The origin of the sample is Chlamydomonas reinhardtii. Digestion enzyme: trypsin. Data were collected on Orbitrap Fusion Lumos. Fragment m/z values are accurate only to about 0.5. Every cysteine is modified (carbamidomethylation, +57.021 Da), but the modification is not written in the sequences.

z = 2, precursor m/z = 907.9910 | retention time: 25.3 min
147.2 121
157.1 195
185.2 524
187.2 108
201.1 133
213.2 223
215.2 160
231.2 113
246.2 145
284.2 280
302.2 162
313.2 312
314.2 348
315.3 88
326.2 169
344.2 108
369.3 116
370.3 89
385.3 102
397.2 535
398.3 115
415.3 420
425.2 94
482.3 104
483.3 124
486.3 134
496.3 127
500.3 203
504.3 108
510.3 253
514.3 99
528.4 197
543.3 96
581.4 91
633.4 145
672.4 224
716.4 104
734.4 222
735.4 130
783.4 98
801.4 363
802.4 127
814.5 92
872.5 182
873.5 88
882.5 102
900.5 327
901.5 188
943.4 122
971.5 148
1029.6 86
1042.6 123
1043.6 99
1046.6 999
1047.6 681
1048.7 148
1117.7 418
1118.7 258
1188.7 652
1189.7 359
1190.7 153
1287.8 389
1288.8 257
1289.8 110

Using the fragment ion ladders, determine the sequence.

With m/z 907.9910 and charge 2+, the precursor has a neutral mass of 1813.967 Da.

In the y series, reading runs from the C-terminus and begins at water plus a proton (19.018):
y1 147.2: +128.2 = K/Q
y2 246.2: +99.0 = V
y4 504.3: +258.1 = tentatively E + E
y5 633.4: +129.1 = E
y6 734.4: +101.0 = T
y? 1046.6: +312.2 = tentatively R + R
y? 1117.7: +71.1 = A
y? 1188.7: +71.0 = A
y? 1287.8: +99.1 = V
From the final y ion to the full peptide (MH+): 527.2 = an unread stretch

From a start of one proton (1.007), the b ions read from the N-terminal end:
b2 185.2: +184.2 = possibly A + L/I, or P + S
b3 314.2: +129.0 = E
b4 415.3: +101.1 = T
b5 528.4: +113.1 = L/I

What the steps support is <gap 184.2>ETLVAA<gap 312.2>TE<gap 258.1>V(K/Q); they leave the rest open. L = Leu or Ile.

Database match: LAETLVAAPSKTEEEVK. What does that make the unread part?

184.2 Da is LA, whose residues add up to 184.121.
312.2 Da is PSK, whose residues add up to 312.180.
258.1 Da is EE, whose residues add up to 258.085.
Calculated mass 1813.967 Da; observed 1813.967 Da.

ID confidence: 0.99
Explained peaks: y1 at 147.2 | a2 at 157.1 | b2 at 185.2 | y2 at 246.2 | b3 at 314.2 | b4-H2O at 397.2 | b4-H2O isotope at 398.3 | b4 at 415.3 | y4-H2O at 486.3 | a5 at 500.3 | y4 at 504.3 | b5-H2O at 510.3 | b5 at 528.4 | y5 at 633.4 | y6-H2O at 716.4 | y6 at 734.4 | y6 isotope at 735.4 | y9-NH3 at 1029.6 | y9 at 1046.6 | y9 isotope at 1047.6 | y10 at 1117.7 | y10 isotope at 1118.7 | y11 at 1188.7 | y11 isotope at 1189.7 | y12 at 1287.8 | y12 isotope at 1288.8